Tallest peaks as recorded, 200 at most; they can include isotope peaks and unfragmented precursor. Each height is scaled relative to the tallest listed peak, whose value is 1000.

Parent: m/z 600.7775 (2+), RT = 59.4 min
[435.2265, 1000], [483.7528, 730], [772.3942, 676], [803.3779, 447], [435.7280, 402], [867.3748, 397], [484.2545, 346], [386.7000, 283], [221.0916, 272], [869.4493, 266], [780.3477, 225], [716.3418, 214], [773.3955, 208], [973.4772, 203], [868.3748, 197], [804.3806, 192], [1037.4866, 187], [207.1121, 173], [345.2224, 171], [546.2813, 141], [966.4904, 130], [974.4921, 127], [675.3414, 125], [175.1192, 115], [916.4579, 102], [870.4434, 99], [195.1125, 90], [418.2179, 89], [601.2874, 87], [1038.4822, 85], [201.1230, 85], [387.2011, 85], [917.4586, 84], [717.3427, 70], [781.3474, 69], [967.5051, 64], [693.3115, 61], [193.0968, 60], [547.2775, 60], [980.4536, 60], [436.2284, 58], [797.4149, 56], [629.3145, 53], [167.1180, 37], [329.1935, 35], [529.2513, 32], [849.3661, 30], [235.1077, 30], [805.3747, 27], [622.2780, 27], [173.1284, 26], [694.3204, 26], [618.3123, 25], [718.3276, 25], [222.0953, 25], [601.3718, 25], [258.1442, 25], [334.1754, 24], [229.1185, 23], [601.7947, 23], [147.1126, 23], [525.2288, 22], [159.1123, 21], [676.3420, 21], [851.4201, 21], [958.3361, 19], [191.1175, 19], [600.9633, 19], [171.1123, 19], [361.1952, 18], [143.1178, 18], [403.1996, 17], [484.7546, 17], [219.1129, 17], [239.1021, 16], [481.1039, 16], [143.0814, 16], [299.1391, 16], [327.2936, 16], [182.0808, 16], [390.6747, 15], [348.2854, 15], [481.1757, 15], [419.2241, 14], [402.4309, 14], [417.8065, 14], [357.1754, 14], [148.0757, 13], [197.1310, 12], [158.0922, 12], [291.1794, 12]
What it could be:
1) YGLSSM(+15.99)QGWR [confident]
Formula: C52H77N15O16S | Theoretical neutral mass: 1199.5393 Da | Precursor error: +0.9 ppm | Matched intensity: 37% | Backbone bonds with an ion: 9 of 9 | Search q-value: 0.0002 | Precursor neutral mass: 1199.540 Da | Order not fixed by the main ion series: none
Assignments: y7-CH4SO (803.38) | y7 (867.37) | b2 (221.09) | y6 (780.35) | y6-CH4SO (716.34) | y9-CH4SO (973.48) | y7 isotope (868.37) | y7-CH4SO isotope (804.38) | y9 (1037.49) | y4 (546.28) | y1 (175.12) | y8-CH4SO (916.46) | y3 (418.22) | y9 isotope (1038.48) | y8-CH4SO isotope (917.46) | y6-CH4SO isotope (717.34) | y6 isotope (781.35) | y5 (693.31) | a2 (193.10) | y8 (980.45) | y5-CH4SO (629.31) | y4-NH3 (529.25) | y7-H2O (849.37) | y5 isotope (694.32) | b2 isotope (222.10) | int. GLS (258.14) | b3 (334.18) | y2 (361.20) | b4-H2O (403.20) | y6++ (390.67) | y3 isotope (419.22) | y1-NH3 (158.09)

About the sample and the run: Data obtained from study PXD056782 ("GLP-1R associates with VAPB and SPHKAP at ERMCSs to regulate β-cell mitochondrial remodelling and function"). The sample was obtained from Rattus norvegicus. Experimental condition: material: beta cell line (insulinoma cells); extract: anti-FLAG co-immunoprecipitate, on-bead tryptic digest. Peptides were produced with trypsin as the protease. Spectra from Q Exactive, fragmentation method HCD.